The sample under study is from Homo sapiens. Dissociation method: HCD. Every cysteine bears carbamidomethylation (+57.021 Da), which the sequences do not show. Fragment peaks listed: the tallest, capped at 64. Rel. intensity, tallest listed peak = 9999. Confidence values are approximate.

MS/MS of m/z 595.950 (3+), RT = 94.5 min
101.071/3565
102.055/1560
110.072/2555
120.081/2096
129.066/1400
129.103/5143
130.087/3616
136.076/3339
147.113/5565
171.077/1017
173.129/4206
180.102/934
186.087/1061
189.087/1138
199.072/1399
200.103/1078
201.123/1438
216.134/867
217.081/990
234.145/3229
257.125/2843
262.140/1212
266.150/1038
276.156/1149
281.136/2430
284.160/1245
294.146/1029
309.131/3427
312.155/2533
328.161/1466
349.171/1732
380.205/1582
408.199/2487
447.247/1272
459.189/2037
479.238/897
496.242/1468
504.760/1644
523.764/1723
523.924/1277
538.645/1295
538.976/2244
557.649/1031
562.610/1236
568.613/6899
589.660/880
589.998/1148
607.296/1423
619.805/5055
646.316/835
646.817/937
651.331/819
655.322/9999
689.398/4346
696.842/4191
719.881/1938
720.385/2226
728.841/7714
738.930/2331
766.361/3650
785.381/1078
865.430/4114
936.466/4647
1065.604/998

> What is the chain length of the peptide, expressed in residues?
Its length is 15 residues.

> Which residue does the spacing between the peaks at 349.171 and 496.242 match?
For a gap of 147.071, the match is phenylalanine (F), with residue mass 147.068.

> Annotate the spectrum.
  147.11 y1 +K
  262.14 y2 +D
  349.17 y3 +S
  496.24 y4 +F
  447.25 y7^2+ +RQL
  504.76 y8^2+ +D
  619.81 y10^2+ +TE
  655.32 y11^2+ +A
  728.84 y12^2+ +M[Oxidation]
  785.38 y13^2+ +I
  523.92 y13^3+
  217.08 b2 +ES
  129.10 y1-H2O
  130.09 y1-NH3
  646.32 y11-H2O^2+
  696.84 y12-CH4SO^2+
  199.07 b2-H2O
  312.16 b3-H2O
  459.19 b4-H2O
  102.06 a1
  189.09 a2
  101.07 Q immonium
  120.08 F immonium
  646.82 y11-H2O^2+ M+1

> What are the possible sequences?
#1 ESIM[Oxidation]ATEDRQLFSDK - 0.99